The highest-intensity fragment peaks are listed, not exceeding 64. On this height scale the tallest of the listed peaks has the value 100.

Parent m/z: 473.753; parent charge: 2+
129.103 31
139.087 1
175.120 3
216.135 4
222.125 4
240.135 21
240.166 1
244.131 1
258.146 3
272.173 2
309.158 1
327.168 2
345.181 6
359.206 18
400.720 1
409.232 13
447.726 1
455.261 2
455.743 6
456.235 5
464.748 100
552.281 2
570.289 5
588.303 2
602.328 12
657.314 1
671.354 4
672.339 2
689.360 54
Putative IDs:
  EKSKDSPR, probability 99%
Modified residues: none | Molecular formula: C38H67N13O15 | Backbone bonds with an ion: 6 of 7 | Observed mass: 945.491 Da
Assigned peaks:
175.120: y1+
216.135: internal KS
240.135: b2-H2O+
244.131: internal KD
258.146: b2+
272.173: y2+
327.168: b3-H2O+
345.181: b3+
359.206: y3+
400.720: y7-NH3++
409.232: y7++
455.261: b4-H2O+
464.748: parent-H2O++
570.289: b5-H2O+
588.303: b5+
602.328: y5+
671.354: y6-H2O+
672.339: y6-NH3+
689.360: y6+

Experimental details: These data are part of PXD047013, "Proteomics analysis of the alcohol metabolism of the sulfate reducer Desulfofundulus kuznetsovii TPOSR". The sample originates from Desulfofundulus sp. TPOSR. Sample conditions: strain: TPOSR (DSM 110707); genome: GCF_011393055.1; material: cells; time: mid-exponential phase. Proteins were digested with trypsin. The instrument was Orbitrap Exploris 480, and the fragmentation method was HCD.